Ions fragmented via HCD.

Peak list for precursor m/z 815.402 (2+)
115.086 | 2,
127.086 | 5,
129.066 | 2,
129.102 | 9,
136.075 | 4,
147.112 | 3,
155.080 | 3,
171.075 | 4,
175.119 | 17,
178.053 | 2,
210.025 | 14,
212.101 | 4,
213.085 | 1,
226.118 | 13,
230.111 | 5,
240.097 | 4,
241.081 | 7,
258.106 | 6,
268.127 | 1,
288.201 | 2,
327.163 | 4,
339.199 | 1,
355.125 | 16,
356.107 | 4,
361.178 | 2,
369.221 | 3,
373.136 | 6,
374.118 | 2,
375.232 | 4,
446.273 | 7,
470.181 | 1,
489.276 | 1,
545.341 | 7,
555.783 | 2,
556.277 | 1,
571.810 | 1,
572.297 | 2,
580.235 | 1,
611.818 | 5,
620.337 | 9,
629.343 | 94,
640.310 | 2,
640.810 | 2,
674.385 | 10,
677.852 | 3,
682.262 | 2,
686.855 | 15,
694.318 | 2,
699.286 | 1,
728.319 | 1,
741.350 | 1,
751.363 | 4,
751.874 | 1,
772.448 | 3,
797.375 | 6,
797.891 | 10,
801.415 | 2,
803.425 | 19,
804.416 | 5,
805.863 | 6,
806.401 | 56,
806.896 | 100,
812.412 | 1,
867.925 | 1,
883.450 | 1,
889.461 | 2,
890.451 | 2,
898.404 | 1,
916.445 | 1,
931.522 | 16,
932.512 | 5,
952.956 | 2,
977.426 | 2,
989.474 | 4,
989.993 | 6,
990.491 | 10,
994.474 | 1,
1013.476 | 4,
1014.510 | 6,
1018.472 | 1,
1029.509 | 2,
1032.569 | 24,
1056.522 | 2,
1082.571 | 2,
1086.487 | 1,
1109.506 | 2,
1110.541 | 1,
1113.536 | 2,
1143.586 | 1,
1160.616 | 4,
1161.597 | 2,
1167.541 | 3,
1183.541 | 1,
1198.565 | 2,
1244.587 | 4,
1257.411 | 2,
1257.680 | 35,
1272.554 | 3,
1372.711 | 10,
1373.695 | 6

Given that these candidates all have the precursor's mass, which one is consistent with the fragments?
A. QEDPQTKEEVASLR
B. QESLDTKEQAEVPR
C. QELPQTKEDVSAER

Answer: A (QEDPQTKEEVASLR).

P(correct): 0.90
Peak identities: 175.12 -> y1 | 213.09 -> int. DP | 226.12 -> int. PQ | 230.11 -> a2 | 240.10 -> b2-H2O | 241.08 -> b2-NH3 | 258.11 -> b2 | 288.20 -> y2 | 355.13 -> b3-H2O | 356.11 -> b3-NH3 | 373.14 -> b3 | 375.23 -> y3 | 446.27 -> y4 | 470.18 -> b4 | 545.34 -> y5 | 571.81 -> y10-H2O^2 | 572.30 -> y10-NH3^2 | 580.24 -> b5-H2O | 620.34 -> y11-H2O^2 | 629.34 -> y11^2 | 674.39 -> y6 | 677.85 -> y12-H2O^2 | 682.26 -> b6-NH3 | 686.86 -> y12^2 | 699.29 -> b6 | 803.43 -> y7 | 806.40 -> precursor-H2O^2 | 806.90 -> precursor-NH3^2 | 931.52 -> y8 | 1032.57 -> y9 | 1143.59 -> y10-NH3 | 1160.62 -> y10 | 1257.68 -> y11 | 1372.71 -> y12